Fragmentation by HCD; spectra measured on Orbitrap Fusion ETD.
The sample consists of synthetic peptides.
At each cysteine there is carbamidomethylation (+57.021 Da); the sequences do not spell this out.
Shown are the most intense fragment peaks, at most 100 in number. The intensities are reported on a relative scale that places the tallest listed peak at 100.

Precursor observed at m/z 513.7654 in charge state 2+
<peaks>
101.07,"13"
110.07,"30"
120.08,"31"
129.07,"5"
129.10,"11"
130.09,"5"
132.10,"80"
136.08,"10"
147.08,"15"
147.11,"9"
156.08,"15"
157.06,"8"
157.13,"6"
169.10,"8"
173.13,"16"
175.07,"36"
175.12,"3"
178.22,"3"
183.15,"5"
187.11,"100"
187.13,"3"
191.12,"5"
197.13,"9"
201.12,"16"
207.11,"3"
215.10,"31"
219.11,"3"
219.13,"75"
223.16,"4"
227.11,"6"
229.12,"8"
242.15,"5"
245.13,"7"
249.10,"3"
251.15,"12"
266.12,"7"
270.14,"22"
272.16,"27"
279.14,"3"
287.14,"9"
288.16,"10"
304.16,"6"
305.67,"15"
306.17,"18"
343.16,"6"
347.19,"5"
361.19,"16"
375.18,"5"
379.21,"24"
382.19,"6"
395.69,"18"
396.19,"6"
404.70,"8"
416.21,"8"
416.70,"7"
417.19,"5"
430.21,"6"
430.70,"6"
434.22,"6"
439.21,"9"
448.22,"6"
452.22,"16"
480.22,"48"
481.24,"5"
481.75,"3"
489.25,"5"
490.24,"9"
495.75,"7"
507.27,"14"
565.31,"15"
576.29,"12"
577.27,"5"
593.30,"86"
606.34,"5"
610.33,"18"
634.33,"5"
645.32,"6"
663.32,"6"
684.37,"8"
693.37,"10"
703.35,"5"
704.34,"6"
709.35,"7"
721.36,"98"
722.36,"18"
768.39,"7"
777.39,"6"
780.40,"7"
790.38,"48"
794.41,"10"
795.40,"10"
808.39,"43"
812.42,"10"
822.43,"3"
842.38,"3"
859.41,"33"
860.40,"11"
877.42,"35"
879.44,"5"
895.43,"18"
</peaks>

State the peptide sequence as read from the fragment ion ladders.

A precursor at m/z 513.7654 with charge 2+ means a neutral mass of 1025.516 Da.

y ions read from the C-terminal end; the starting point is water plus a proton (19.018):
y1 132.10: +113.08 = L/I
y2 219.13: +87.03 = S
y3 306.17: +87.04 = S
y4 434.22: +128.05 = Q
y6 684.37: +250.15 = a gap that may be H + L/I (this step gives no order)
y7 812.42: +128.05 = Q
The gap from the last y ion to the whole peptide (MH+) is 214.10, which corresponds to a gap that may be D + V (this step gives no order)

b series, read from the N-terminus, starting from a proton (1.007):
b2 215.10: +214.09 = a gap that may be D + V (this step gives no order)
b3 343.16: +128.06 = Q
b4 480.22: +137.06 = H
b5 593.30: +113.08 = L/I
b6 721.36: +128.06 = Q
b7 808.39: +87.03 = S
b8 895.43: +87.04 = S
From the last b ion to the whole peptide (MH+, less water): 113.08 = L/I

Partial sequence: [214.09 Da]QHLQSSL. L is written for L/I.

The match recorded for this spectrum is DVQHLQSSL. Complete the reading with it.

214.09 = DV (calculated 214.095)
Peptide mass: 1025.514 Da (calculated).

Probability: 99%
Identified fragments: {"101.07": "Imm-Q", "110.07": "Imm-H", "132.10": "y1", "147.08": "internal SS-CO", "157.06": "internal SS-H2O", "175.07": "internal SS", "187.11": "a2", "201.12": "y2-H2O", "215.10": "b2", "219.13": "y2", "223.16": "internal HL-CO", "242.15": "internal LQ", "251.15": "internal HL", "266.12": "internal QH", "288.16": "y3-H2O", "306.17": "y3", "343.16": "b3", "361.19": "b6 2+", "379.21": "internal QHL", "395.69": "b7-H2O 2+", "396.19": "b7-NH3 2+", "404.70": "b7 2+", "416.21": "y4-H2O", "417.19": "y4-NH3", "434.22": "y4", "439.21": "b8-H2O 2+", "448.22": "b8 2+", "452.22": "a4", "480.22": "b4", "507.27": "internal QHLQ", "565.31": "a5", "593.30": "b5", "684.37": "y6", "693.37": "a6", "703.35": "b6-H2O", "704.34": "b6-NH3", "721.36": "b6", "722.36": "b6 iso1", "780.40": "a7", "790.38": "b7-H2O", "794.41": "y7-H2O", "795.40": "y7-NH3", "808.39": "b7", "812.42": "y7", "877.42": "b8-H2O", "895.43": "b8"}